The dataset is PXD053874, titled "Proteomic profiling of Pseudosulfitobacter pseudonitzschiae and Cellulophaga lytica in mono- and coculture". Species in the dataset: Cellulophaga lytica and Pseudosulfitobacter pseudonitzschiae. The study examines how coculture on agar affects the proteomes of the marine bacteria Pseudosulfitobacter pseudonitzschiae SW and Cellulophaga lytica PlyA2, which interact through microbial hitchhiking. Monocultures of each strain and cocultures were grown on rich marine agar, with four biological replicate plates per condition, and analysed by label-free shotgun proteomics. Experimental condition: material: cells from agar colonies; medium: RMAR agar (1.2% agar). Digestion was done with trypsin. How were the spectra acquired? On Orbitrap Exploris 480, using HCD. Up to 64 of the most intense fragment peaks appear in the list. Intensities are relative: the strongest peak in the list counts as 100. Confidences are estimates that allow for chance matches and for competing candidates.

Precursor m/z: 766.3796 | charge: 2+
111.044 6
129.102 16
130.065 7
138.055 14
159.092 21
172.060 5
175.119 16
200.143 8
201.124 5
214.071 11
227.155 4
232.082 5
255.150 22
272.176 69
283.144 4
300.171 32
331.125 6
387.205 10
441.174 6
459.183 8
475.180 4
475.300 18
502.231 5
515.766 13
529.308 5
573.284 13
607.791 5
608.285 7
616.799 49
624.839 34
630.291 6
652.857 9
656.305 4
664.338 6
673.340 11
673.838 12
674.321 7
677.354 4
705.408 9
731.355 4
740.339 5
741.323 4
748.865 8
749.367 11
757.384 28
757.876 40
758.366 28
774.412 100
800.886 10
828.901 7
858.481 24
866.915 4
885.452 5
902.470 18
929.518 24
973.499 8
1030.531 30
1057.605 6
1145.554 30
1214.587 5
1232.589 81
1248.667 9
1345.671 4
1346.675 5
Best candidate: WLSN(deam)GAQPSDTAKR
Reliability: 99%
Mass error: +1.3 ppm
Matched intensity: 61%
Backbone bonds with an ion: 10 of 13
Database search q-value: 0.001
Organism: Cellulophaga lytica
Precursor neutral mass: 1530.745 Da
Marked peaks: immonium W 159.092, y1 175.119, int. LS 201.124, a2 272.176, b2 300.171, int. SN(deam)GA 331.125, b3 387.205, y4 475.300, b4 502.231, y10(2+) 515.766, y11(2+) 573.284, y12-H2O(2+) 607.791, y12-NH3(2+) 608.285, y12(2+) 616.799, b6 630.291, y13-H2O(2+) 664.338, y13(2+) 673.340, y13(2+) iso1 673.838, y6 677.354, b7-H2O 740.339, b7-NH3 741.323, y7 774.412, y8-NH3 885.452, y8 902.470, y9 973.499, y10 1030.531, y11 1145.554, y12-H2O 1214.587, y12 1232.589, y13 1345.671, y13 iso1 1346.675